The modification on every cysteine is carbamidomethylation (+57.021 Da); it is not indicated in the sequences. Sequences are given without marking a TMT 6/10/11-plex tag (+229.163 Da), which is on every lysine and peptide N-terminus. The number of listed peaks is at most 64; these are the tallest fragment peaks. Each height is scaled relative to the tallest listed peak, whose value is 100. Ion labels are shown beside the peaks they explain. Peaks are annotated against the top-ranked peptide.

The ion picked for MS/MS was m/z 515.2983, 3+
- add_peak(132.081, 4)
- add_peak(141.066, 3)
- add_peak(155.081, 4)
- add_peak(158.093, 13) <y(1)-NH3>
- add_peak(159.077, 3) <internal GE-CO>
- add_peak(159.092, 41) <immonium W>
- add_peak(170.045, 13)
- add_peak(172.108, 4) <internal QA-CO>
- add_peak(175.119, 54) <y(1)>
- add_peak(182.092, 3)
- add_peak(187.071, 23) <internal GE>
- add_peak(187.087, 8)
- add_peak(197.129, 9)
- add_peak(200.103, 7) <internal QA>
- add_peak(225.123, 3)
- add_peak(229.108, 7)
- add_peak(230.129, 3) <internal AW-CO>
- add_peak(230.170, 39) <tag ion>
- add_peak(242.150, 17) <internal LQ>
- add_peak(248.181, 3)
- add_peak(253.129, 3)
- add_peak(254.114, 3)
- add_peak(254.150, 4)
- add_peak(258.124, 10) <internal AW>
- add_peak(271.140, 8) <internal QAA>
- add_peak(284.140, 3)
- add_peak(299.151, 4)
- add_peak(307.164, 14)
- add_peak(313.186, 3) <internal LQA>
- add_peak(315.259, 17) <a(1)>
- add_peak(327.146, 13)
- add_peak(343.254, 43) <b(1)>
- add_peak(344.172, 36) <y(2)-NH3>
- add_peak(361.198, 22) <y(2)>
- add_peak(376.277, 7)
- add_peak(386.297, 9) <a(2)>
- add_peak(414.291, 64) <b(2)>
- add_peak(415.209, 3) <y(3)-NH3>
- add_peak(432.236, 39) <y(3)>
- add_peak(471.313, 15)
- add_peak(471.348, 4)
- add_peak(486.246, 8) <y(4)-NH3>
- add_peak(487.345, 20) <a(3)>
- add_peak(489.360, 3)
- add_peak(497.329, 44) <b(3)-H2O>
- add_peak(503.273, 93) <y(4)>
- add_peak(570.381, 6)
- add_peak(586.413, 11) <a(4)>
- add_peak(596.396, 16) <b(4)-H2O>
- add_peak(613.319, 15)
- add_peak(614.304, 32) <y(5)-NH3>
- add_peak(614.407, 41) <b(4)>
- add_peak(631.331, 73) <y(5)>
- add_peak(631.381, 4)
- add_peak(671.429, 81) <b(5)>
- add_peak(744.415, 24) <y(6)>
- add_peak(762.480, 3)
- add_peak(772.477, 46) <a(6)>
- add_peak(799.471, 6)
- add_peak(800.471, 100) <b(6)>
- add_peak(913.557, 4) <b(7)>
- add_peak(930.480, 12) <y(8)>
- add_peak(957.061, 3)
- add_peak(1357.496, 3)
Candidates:
1. LATVGELQAAWR (99%)
Formula: C67[13C]4H115N18[15N]O19 | Theoretical neutral mass: 1542.8721 Da | Precursor mass error: +0.6 ppm | Backbone bonds with an ion: 10 of 11 | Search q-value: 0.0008 | Source protein: Versican core protein (VCAN, P13611) | Position in protein: 277-288 | Organism: Homo sapiens | Neutral mass: 1542.873 Da

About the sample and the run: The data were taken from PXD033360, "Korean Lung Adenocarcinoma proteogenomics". The sample was prepared from Homo sapiens. The protease here was trypsin. Run on Q Exactive, fragmented with HCD.